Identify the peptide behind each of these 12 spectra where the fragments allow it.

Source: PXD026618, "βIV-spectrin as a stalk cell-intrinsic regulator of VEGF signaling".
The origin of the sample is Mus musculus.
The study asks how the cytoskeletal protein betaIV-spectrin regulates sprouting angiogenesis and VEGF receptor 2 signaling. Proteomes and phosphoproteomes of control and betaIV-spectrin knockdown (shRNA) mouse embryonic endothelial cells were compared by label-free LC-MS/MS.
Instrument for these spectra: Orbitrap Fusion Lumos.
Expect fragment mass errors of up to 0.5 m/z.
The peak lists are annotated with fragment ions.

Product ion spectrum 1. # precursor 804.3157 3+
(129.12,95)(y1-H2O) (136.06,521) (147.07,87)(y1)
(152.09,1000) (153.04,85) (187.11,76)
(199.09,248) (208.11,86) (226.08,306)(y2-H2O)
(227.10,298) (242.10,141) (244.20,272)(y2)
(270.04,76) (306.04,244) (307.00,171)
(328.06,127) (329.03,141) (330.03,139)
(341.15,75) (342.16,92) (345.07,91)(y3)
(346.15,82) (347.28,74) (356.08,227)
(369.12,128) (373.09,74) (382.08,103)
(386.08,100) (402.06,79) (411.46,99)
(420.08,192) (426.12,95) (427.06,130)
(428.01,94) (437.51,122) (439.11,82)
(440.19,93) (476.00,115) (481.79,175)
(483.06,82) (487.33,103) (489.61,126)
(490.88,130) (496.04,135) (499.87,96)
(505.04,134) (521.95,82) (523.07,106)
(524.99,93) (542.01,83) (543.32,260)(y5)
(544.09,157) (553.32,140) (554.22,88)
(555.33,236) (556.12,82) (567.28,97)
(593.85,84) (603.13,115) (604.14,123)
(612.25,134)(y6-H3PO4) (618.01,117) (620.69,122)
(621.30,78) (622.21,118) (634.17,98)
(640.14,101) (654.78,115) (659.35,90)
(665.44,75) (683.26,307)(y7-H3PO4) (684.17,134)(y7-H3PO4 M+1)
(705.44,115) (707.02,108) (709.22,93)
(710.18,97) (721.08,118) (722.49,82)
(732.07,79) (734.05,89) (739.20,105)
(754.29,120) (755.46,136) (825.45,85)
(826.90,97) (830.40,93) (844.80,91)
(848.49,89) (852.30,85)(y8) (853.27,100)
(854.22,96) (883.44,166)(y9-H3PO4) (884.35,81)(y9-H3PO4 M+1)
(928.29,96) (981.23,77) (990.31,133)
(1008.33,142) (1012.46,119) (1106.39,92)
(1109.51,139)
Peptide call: SS(ph)PKEEVAS(ph)EPEEAAS(ph)PTTPK, probability 0.70; alternatively S(ph)SPKEEVAS(ph)EPEEAAS(ph)PTTPK, probability 0.25
Same sequence; the site is what is uncertain.
Organism: Mus musculus

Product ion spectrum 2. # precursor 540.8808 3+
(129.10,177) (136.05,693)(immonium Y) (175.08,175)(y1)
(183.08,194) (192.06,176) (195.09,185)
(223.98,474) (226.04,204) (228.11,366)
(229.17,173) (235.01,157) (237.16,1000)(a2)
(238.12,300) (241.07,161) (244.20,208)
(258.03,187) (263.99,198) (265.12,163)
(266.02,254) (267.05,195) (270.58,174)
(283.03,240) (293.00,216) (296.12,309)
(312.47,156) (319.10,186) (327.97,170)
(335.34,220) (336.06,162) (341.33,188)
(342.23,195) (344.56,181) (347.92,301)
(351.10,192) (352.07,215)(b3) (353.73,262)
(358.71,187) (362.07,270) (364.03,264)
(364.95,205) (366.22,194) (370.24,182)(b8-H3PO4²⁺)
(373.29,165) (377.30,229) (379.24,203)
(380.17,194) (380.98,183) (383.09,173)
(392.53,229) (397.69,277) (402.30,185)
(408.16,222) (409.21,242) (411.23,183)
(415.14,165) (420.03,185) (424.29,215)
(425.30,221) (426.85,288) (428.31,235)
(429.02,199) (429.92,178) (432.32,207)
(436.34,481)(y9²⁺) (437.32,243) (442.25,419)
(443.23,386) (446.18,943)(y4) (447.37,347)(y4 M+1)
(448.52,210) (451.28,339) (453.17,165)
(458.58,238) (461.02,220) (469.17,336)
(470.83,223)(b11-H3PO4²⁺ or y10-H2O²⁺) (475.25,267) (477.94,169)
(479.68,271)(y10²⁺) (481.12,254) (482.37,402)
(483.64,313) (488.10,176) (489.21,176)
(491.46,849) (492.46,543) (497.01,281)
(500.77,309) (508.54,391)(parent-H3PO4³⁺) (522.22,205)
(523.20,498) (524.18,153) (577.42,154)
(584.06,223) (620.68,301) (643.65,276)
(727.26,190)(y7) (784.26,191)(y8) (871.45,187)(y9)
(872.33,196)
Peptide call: TYSS(ph)SGSSGGSHPSSR, probability 0.45; alternatively TYS(ph)SSGSSGGSHPSSR, probability 0.25; alternatively TYSSS(ph)GSSGGSHPSSR, probability 0.20
Same sequence; the site is what is uncertain.
Organism: Mus musculus

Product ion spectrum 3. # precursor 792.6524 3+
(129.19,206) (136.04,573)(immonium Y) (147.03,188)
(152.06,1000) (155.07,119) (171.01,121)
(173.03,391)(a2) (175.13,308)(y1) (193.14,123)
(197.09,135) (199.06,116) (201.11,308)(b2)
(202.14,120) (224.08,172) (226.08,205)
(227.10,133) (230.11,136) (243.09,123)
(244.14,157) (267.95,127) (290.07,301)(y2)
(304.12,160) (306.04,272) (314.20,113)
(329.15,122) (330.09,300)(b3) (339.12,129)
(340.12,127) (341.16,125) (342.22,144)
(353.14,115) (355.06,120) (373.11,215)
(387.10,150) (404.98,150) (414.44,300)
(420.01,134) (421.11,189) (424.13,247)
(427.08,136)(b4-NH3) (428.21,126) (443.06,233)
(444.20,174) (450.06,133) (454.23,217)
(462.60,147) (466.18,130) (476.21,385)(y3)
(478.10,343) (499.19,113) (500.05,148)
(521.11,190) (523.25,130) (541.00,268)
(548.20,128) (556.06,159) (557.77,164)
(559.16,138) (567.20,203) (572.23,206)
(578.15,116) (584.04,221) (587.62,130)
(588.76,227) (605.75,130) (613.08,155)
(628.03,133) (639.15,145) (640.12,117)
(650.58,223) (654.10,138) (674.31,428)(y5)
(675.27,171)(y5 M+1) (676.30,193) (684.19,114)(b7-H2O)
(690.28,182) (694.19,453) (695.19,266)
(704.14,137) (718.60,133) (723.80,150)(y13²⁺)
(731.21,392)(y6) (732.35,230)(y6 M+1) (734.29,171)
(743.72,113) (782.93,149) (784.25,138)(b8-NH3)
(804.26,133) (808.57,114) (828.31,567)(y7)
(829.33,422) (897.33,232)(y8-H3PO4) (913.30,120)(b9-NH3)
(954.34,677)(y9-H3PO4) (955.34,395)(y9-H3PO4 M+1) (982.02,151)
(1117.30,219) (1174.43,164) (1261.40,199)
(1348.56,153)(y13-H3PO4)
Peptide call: AEENNSGVESSGYGS(ph)PGPTWDR, probability 0.98
Organism: Mus musculus

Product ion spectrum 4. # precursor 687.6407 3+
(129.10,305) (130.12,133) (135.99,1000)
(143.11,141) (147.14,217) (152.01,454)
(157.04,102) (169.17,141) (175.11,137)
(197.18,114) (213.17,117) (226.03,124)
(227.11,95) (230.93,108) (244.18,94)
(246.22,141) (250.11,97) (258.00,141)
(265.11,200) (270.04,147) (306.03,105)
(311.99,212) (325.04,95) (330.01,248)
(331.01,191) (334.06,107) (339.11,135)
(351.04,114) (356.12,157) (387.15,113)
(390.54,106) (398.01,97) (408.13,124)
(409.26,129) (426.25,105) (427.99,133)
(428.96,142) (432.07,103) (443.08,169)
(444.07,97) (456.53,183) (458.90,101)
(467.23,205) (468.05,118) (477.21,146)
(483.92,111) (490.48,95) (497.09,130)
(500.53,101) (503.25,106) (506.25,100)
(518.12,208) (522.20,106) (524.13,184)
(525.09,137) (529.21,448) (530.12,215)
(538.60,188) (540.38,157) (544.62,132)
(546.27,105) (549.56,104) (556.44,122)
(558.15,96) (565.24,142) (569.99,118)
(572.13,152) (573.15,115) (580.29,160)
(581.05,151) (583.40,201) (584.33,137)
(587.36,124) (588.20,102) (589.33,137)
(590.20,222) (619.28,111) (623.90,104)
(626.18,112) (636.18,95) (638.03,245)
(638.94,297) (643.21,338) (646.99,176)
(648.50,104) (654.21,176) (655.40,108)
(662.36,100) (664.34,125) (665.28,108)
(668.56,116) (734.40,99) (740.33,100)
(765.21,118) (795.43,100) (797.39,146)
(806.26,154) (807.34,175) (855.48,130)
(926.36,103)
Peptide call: none found

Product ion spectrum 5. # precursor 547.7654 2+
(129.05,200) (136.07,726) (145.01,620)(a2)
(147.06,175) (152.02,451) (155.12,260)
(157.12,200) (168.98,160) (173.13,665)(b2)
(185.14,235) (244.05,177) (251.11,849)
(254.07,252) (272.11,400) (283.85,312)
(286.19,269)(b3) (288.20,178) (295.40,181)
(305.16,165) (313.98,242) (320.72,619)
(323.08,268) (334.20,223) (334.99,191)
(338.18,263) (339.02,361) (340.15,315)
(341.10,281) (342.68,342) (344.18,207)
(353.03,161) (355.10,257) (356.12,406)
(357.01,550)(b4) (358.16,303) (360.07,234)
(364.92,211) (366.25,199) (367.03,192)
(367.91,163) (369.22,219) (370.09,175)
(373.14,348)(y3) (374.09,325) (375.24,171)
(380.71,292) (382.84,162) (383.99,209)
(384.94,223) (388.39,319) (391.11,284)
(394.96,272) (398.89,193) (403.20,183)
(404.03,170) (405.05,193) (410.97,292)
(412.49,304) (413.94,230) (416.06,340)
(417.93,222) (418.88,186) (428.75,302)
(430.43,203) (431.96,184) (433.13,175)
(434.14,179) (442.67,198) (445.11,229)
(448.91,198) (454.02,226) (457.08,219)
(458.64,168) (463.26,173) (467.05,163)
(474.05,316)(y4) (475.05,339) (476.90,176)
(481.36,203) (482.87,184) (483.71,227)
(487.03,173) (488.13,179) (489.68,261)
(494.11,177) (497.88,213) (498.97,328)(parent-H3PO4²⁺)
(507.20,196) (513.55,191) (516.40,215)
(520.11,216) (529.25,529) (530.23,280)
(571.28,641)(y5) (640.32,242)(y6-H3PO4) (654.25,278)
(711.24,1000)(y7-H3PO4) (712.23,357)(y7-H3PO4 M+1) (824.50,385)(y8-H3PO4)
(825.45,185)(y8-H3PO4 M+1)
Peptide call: TALAS(ph)PTPTR, probability 0.99
Organism: Mus musculus

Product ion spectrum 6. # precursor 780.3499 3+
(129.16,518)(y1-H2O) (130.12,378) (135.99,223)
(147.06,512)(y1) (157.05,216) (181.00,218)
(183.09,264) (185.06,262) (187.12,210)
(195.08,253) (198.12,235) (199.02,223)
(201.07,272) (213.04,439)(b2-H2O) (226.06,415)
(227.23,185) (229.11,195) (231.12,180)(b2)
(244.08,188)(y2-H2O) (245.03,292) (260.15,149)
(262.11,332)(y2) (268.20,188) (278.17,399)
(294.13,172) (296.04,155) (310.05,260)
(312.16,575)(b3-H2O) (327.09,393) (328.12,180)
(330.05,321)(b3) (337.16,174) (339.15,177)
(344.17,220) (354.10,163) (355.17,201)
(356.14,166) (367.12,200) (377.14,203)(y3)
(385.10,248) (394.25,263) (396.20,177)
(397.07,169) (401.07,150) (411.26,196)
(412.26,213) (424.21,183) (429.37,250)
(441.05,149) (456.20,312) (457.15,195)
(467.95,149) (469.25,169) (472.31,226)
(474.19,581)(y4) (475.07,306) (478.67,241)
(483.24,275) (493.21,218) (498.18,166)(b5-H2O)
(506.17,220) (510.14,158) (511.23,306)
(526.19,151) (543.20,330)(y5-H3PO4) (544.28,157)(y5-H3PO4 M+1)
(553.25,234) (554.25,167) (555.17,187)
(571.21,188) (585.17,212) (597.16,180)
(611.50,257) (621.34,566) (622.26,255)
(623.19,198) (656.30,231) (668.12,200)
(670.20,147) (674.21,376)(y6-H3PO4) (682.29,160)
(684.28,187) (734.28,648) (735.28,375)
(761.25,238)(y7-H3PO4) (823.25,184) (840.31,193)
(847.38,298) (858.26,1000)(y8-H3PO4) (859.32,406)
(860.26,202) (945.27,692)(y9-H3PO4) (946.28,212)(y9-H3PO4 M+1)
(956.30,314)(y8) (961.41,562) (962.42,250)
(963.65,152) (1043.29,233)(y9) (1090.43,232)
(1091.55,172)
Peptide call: ETVVSGPLGVEDISPSMS(ph)PDDK, probability 0.98
Organism: Mus musculus

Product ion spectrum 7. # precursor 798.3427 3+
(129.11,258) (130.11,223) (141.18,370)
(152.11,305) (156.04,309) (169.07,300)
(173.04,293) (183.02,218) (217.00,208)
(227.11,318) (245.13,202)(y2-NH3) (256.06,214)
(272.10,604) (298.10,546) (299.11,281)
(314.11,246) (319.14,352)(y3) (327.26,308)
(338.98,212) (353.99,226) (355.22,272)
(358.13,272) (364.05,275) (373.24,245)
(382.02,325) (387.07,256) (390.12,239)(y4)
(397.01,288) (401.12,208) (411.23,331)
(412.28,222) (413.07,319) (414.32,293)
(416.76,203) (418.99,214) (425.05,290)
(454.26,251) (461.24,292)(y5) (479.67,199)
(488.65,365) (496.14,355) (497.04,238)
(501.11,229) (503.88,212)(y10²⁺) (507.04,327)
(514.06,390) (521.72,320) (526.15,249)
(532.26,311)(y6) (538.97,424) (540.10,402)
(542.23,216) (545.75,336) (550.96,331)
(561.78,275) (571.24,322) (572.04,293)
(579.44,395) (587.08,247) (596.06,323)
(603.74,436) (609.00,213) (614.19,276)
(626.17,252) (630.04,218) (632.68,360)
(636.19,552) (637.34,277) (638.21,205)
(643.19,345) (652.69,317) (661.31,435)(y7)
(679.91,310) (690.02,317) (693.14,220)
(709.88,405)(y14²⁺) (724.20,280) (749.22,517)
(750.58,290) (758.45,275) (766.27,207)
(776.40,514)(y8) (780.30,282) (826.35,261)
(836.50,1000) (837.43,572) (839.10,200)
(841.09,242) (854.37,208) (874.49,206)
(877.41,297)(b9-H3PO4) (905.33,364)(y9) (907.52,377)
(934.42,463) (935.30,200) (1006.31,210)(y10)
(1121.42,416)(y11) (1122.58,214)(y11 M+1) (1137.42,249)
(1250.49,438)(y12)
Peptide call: AS(ph)PTPAELQPAEDTEDEAAAGSR, probability 0.75; alternatively ASPT(ph)PAELQPAEDTEDEAAAGSR, probability 0.25
Same sequence; the site is what is uncertain.
Organism: Mus musculus

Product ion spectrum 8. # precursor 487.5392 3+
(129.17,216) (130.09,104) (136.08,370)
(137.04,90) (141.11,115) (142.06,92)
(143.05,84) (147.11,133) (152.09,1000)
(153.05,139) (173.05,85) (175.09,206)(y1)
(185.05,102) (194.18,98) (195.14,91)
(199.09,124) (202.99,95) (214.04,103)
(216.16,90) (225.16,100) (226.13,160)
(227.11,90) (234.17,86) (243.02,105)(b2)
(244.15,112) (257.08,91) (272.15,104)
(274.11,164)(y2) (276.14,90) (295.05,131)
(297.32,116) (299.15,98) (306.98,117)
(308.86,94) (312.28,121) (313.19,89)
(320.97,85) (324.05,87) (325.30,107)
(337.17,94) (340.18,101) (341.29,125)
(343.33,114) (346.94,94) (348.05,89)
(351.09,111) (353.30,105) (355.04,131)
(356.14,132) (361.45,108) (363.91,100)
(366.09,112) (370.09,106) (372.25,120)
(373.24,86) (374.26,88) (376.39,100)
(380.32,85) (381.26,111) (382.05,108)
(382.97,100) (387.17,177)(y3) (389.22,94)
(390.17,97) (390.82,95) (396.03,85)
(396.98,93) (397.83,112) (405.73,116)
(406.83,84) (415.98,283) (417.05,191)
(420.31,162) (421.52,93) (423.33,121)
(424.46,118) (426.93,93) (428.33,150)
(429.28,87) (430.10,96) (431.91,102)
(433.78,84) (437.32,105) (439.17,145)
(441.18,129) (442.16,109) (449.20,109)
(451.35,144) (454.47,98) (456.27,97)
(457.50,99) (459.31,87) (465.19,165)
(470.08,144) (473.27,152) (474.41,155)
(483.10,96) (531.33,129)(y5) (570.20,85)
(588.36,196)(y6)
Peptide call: QNSSSS(ph)DSGGSIVR, probability 0.25; alternatively QNSSSSDS(ph)GGSIVR, probability 0.25; alternatively QNSSS(ph)SDSGGSIVR, probability 0.15; alternatively QNSS(ph)SSDSGGSIVR, probability 0.15; alternatively another sequence or form, probability 0.20
Same sequence; the site is what is uncertain.
Organism: Mus musculus

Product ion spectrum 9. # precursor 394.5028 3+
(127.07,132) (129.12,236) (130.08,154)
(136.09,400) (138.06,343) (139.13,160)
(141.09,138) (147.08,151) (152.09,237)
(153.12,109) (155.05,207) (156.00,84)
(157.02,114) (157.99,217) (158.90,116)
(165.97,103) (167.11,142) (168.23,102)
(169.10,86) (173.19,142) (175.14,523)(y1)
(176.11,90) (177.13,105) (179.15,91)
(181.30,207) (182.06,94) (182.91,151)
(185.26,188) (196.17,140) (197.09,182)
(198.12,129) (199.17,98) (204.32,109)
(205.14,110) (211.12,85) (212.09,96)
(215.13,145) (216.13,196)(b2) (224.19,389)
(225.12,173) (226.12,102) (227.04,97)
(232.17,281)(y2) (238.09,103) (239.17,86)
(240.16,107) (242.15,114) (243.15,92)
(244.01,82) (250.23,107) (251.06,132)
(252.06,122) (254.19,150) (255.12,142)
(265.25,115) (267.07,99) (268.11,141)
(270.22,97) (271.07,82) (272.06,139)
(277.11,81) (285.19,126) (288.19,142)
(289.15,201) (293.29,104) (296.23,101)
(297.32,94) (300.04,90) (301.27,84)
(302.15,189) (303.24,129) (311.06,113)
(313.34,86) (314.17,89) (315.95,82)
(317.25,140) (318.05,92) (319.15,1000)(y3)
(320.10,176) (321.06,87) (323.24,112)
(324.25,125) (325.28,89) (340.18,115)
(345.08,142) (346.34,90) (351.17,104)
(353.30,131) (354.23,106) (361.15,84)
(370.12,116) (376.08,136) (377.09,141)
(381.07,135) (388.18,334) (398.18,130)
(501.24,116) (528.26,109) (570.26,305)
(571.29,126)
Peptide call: KSSIS(ph)S(ph)ISGR, probability 0.60; alternatively KSS(ph)ISS(ph)ISGR, probability 0.25; alternatively KS(ph)SISS(ph)ISGR, probability 0.10
Same sequence; the site is what is uncertain.
Organism: Mus musculus

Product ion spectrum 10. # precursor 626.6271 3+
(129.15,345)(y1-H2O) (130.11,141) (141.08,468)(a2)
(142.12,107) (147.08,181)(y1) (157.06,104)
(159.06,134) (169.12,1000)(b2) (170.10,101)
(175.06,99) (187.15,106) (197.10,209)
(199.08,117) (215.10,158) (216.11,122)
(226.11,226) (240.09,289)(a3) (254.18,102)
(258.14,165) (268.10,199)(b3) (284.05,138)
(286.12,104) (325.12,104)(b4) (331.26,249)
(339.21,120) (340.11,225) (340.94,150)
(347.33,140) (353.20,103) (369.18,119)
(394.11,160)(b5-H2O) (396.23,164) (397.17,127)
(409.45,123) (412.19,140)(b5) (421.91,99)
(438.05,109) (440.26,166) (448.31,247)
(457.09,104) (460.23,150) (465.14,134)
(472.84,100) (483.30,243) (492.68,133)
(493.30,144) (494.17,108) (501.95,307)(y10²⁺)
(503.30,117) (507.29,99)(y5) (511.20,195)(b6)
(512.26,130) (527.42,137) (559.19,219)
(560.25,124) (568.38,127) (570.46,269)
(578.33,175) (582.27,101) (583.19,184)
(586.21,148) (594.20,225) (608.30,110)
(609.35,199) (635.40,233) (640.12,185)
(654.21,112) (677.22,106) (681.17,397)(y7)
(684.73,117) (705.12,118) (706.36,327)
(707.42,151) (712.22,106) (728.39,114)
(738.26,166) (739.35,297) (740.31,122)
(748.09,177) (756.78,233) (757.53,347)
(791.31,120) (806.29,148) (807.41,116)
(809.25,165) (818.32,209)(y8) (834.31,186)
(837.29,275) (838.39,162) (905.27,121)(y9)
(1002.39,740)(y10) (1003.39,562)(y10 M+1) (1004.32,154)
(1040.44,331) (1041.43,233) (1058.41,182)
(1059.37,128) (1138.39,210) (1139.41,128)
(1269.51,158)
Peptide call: APVGSVVS(ph)VPSHSSASSDK, probability 0.99
Organism: Mus musculus

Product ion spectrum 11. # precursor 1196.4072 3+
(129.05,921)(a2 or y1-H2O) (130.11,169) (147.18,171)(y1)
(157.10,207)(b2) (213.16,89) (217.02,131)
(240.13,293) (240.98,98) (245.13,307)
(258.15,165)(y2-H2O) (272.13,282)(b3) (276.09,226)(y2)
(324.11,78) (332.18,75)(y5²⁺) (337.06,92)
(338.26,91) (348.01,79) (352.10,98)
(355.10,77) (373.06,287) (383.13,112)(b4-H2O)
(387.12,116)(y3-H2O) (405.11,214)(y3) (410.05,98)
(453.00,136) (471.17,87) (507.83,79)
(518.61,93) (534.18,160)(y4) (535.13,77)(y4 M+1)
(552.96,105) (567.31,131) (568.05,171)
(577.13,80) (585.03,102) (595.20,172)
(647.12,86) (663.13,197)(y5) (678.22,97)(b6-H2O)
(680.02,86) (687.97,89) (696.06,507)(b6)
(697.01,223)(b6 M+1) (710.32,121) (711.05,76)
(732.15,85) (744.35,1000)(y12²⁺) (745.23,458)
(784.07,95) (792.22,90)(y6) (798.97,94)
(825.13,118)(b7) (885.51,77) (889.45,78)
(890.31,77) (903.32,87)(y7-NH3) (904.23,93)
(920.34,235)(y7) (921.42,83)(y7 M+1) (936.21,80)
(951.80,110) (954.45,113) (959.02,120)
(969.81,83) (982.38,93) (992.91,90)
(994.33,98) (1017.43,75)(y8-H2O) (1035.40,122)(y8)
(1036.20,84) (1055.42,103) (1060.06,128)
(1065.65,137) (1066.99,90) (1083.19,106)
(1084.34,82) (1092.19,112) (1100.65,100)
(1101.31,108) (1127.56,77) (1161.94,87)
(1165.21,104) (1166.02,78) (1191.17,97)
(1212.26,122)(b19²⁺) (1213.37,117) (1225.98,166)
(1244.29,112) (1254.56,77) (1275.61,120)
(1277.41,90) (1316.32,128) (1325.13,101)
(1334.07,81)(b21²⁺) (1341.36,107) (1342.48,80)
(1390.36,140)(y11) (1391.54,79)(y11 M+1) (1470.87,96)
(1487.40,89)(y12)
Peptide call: GVDEQS(ph)ES(ph)S(ph)EES(ph)EEEKPPEEDKEEEEEK isolated at M+1, probability 0.99
Organism: Mus musculus

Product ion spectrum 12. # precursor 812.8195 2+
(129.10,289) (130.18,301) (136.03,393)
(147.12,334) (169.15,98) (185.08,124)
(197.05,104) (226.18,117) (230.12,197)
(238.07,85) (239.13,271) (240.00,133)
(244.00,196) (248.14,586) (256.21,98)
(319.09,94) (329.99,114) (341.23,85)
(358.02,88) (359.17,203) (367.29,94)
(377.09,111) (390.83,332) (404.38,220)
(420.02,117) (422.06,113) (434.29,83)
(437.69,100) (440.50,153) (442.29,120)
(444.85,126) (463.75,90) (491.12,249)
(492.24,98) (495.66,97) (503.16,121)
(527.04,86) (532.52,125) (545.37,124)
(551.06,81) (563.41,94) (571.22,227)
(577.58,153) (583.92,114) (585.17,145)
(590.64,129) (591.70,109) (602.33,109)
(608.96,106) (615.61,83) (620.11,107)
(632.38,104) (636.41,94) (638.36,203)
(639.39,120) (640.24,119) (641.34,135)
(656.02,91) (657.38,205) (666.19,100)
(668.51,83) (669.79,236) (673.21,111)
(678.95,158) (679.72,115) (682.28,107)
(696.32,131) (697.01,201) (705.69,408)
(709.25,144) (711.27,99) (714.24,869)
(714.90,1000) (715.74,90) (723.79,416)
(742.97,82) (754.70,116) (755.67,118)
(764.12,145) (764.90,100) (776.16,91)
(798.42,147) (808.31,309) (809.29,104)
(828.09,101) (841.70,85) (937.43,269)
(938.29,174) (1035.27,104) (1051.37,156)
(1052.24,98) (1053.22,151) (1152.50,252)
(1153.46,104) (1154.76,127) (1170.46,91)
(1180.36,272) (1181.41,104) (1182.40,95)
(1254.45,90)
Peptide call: no peptide assigned